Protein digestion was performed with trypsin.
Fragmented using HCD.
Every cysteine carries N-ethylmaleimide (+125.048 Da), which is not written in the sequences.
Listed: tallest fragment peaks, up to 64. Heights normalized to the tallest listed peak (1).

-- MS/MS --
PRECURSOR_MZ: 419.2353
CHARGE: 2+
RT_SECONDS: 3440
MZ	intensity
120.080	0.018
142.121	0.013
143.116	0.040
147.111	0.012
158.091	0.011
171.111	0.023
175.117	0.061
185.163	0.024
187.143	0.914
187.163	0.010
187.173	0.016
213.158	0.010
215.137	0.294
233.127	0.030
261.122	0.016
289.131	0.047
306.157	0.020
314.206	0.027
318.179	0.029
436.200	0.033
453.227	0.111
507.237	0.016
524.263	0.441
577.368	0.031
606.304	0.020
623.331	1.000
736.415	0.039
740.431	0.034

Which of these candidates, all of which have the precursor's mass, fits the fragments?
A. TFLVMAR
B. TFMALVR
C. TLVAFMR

The peptide is TLVAFMR (C).

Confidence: secure
Interpreted peaks: imm F = 120.080, VA-CO internal = 143.116, y1-NH3+ = 158.091, VA internal = 171.111, y1+ = 175.117, LV-CO internal = 185.163, a2+ = 187.143, LV internal = 213.158, b2+ = 215.137, y2-NH3+ = 289.131, y2+ = 306.157, b3+ = 314.206, VAF internal = 318.179, y3-NH3+ = 436.200, y3+ = 453.227, y4-NH3+ = 507.237, y4+ = 524.263, y5-NH3+ = 606.304, y5+ = 623.331, y6+ = 736.415